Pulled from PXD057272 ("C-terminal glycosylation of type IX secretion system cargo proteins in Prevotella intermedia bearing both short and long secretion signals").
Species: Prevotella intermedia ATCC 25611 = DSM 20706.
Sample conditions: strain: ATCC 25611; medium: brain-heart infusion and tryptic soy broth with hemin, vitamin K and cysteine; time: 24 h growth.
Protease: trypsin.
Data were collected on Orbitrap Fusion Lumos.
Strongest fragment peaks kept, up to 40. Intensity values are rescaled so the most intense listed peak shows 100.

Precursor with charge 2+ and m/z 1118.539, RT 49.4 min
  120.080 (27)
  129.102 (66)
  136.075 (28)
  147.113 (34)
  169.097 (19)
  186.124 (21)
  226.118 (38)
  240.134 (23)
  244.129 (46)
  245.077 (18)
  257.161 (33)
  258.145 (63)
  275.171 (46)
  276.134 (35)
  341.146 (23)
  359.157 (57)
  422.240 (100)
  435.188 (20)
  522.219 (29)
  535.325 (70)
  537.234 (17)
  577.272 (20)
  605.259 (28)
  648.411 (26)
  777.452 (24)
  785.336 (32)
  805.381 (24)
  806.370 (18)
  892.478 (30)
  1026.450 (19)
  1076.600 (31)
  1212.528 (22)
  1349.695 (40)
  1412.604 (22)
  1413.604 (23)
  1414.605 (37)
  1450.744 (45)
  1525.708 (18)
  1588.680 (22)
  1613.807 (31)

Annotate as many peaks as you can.
immonium F at 120.080, y1-18 at 129.102, immonium Y at 136.075, y1 at 147.113, b2-18 at 226.118, b2 at 244.129, internal DE at 245.077, y2-18 at 257.161, y2-17 at 258.145, y2 at 275.171, internal FQ at 276.134, b3-18 at 341.146, b3 at 359.157, y3 at 422.240, b4 at 522.219, y4 at 535.325, b5-18 at 605.259, y5 at 648.411, y6 at 777.452, y7 at 892.478, y9 at 1076.600, y12 at 1349.695, y13 at 1450.744, b14 at 1588.680, y14 at 1613.807

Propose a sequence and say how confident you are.
  DKN[Deamidated]YTYTGTDAIDEIIFQK 99%

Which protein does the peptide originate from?
RagB/SusD family nutrient uptake outer membrane protein (CTM62_06680, A0A2D3L7L3), residues 445 to 463; number of other genes with the same peptide: 5.

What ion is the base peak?
m/z 422.240 is due to y3, that is, the last 3 residues (FQK), charge 1+.